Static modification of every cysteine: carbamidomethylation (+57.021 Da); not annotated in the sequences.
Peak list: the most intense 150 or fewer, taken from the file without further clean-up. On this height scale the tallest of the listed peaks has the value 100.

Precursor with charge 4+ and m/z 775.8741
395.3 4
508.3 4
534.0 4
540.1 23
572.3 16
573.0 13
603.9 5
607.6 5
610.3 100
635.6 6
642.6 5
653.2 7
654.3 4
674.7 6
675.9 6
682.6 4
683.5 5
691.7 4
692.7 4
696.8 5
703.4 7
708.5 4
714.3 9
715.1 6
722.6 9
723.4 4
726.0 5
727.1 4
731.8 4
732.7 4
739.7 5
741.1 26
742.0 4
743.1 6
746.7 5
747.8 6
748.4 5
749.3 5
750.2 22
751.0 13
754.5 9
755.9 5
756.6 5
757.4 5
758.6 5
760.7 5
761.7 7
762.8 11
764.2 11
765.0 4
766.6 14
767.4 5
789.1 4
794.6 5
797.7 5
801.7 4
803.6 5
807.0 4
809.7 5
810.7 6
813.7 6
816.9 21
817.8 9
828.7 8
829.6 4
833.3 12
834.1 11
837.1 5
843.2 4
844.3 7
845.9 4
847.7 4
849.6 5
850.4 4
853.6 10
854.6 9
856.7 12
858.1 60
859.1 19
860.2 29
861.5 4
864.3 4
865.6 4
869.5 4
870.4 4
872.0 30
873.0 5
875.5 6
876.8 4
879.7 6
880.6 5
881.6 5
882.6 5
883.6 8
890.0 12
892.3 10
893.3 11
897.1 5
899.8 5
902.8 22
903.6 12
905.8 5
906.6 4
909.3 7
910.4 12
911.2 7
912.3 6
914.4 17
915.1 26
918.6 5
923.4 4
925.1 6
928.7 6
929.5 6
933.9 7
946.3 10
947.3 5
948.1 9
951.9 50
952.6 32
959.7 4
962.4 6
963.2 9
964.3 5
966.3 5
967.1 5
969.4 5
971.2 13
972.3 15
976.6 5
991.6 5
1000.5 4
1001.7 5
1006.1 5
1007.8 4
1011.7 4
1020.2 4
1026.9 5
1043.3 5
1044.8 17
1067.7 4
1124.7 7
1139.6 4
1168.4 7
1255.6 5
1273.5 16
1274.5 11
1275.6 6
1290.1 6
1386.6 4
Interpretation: SCFEEISCFLLPHPGLNVATNPHFEGK, 0.99
Elemental formula: C139H206N36O41S2
Calculated monoisotopic mass: 3099.4583 Da
Mass error: +2.9 ppm
Intensity explained: 30%
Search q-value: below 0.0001
Neutral mass: 3099.467 Da
Residues whose order the peaks leave open: S1-C2, F3-E5, I6-S7, P14-V18, T20-N21, P22-K27
What each peak is: 714.3 = y6, 929.5 = y8, 1000.5 = y9, 741.1 = y14++, 540.1 = y15+++, 858.1 = y16++, 914.4 = y17++, 610.3 = y17+++, 971.2 = y18++, 1044.8 = y19++, 750.2 = y20+++, 816.9 = y22+++, 951.9 = y25+++, 653.2 = b5, 1273.5 = b10, 1386.6 = b11, 654.3 = b5 iso1, 1274.5 = b10 iso1

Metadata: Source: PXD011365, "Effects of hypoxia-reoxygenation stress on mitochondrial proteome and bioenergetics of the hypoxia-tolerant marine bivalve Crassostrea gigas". Origin (species): Magallana gigas. Experimental condition: material: gill mitochondria; extract: phosphoprotein-enriched mitochondrial proteins. Proteins were proteolysed with trypsin. Fragment tolerance: 0.5 m/z.